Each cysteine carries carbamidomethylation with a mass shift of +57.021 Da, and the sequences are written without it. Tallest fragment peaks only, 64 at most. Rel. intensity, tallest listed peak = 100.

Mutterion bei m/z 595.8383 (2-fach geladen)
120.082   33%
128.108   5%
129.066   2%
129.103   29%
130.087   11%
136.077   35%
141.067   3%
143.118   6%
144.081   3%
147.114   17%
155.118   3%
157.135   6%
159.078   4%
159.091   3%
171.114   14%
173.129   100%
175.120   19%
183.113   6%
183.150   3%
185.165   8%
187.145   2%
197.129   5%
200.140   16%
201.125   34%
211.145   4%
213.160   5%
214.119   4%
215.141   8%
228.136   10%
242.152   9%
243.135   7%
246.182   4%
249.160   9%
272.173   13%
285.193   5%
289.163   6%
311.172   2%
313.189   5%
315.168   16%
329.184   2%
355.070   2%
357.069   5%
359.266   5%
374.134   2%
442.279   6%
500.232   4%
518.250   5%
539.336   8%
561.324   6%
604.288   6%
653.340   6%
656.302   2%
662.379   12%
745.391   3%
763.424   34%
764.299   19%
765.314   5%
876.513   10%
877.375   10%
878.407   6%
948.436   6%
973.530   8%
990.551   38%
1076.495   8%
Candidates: {"TVNLTTSDLVK": 0.99}
Chemical formula: C51H91N13O19; Monoisotopic mass: 1189.6554 Da; Mass error: +5.6 ppm; Share of listed intensity explained: 57%; Observed mass: 1189.662 Da; Residues whose order the peaks leave open: T1-V2, S7-D8
Peak assignments: {"147.114": "y1", "246.182": "y2", "359.266": "y3", "561.324": "y5", "662.379": "y6", "763.424": "y7", "876.513": "y8", "990.551": "y9", "201.125": "b2", "315.168": "b3", "129.103": "y1-H2O", "130.087": "y1-NH3", "973.530": "y9-NH3", "183.113": "b2-H2O", "173.129": "a2", "185.165": "int(LV-CO)", "187.145": "int(LT-CO)", "197.129": "int(LT-H2O)", "200.140": "int(NL-CO)", "213.160": "int(LV)", "214.119": "int(VN)", "215.141": "int(LT)", "228.136": "int(NL)", "311.172": "int(NLT-H2O)", "329.184": "int(NLT)"}

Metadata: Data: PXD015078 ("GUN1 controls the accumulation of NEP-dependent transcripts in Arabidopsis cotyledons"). The sample comes from Arabidopsis thaliana. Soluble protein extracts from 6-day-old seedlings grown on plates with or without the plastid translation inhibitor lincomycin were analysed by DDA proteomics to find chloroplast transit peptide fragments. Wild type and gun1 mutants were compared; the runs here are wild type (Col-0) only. Sample conditions: strain: Col-0; genotype: wild type; material: seedlings (cotyledons); treatment: lincomycin; time: 6 days after sowing; extract: soluble protein fraction. Cleaved with trypsin. MS used: Q Exactive.